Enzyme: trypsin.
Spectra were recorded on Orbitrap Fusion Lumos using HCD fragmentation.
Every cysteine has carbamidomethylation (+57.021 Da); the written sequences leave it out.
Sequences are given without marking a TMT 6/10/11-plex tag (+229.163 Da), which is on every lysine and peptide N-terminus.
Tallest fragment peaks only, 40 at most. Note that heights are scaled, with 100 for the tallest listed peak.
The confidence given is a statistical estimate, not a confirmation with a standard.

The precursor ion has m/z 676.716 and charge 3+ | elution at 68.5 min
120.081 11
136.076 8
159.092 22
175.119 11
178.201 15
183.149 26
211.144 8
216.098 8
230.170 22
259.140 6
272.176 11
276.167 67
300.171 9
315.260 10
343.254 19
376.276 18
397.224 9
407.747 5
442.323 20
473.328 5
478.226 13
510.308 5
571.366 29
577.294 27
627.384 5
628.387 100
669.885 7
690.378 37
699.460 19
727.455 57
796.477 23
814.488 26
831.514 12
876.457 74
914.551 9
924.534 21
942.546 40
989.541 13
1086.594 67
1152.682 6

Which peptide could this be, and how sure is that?
IVEGVSQPIWLVSDTR (firm)

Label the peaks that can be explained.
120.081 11 unknown
136.076 8 unknown
159.092 22 immonium W
175.119 11 y1+
178.201 15 unknown
183.149 26 int(PI-CO)
211.144 8 int(PI)
216.098 8 int(SQ)
230.170 22 tag ion
259.140 6 y2-NH3+
272.176 11 int(IW-CO)
276.167 67 y2+
300.171 9 int(IW)
315.260 10 a1+
343.254 19 b1+
376.276 18 unknown
397.224 9 int(PIW)
407.747 5 unknown
442.323 20 b2+
473.328 5 unknown
478.226 13 y4+
510.308 5 int(PIWL)
571.366 29 b3+
577.294 27 y5+
627.384 5 unknown
628.387 100 b4+
669.885 7 unknown
690.378 37 y6+
699.460 19 a5+
727.455 57 b5+
796.477 23 b6-H2O+
814.488 26 b6+
831.514 12 unknown
876.457 74 y7+
914.551 9 a7+
924.534 21 b7-H2O+
942.546 40 b7+
989.541 13 y8+
1086.594 67 y9+
1152.682 6 b9+